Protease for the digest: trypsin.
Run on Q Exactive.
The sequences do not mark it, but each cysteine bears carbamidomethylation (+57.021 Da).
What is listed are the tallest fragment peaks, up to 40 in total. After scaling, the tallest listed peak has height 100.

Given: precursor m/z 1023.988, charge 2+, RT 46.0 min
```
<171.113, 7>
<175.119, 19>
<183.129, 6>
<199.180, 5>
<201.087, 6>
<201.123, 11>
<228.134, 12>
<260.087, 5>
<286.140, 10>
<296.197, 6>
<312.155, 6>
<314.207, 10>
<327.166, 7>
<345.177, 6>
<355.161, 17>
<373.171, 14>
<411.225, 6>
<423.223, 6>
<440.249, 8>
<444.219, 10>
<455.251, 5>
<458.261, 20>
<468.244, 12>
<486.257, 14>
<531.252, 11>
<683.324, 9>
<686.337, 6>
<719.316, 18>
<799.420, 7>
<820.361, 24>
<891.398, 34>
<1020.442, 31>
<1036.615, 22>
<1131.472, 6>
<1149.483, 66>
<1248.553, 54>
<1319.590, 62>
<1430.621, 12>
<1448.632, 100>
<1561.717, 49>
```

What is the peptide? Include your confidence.
LGDSLIEAVEEATGMSGPDR
Est. probability: 99%

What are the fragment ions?
1448.632 → y14
1149.483 → y11
1319.590 → y13
1248.553 → y12
1561.717 → y15
891.398 → y9
1020.442 → y10
820.361 → y8
458.261 → a5
175.119 → y1
719.316 → y7
355.161 → b4-H2O
486.257 → b5
373.171 → b4
468.244 → b5-H2O
1430.621 → y14-H2O
201.123 → int SL
531.252 → y5
286.140 → b3
314.207 → int SLI
444.219 → y4
799.420 → b8
171.113 → b2
201.087 → int EA
296.197 → int SLI-H2O
345.177 → a4
1131.472 → y11-H2O
260.087 → int GDS

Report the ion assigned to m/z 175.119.
m/z: 175.119 | Ion: y1 | Description: the last residue (R), charge 1+